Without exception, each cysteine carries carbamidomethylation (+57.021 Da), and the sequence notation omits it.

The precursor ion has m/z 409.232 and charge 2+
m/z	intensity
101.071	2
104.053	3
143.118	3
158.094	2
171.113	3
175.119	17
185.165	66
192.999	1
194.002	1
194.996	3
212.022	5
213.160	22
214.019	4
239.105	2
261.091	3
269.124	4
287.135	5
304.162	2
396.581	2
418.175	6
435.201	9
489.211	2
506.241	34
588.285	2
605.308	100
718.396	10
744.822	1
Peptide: VIVAMER, 0.90
Monoisotopic mass: 816.4528 Da
Intensity explained: 92%
Cleavages seen: 6 of 6
Protein match: Huntingtin (HTT, P42858)
Species: Homo sapiens
Precursor neutral mass: 816.449 Da
Peak labels:
y1	175.119
y2	304.162
y3	435.201
y4	506.241
y5	605.308
y6	718.396
b2	213.160
y1-NH3	158.094
y2-NH3	287.135
y3-NH3	418.175
y4-NH3	489.211
y5-NH3	588.285
a2	185.165
internal VA-CO	143.118
internal VA	171.113
internal ME	261.091
M immonium	104.053

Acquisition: The protein sample was treated with trypsin for digestion. Instrument used: Q Exactive. Fragmentation used: HCD.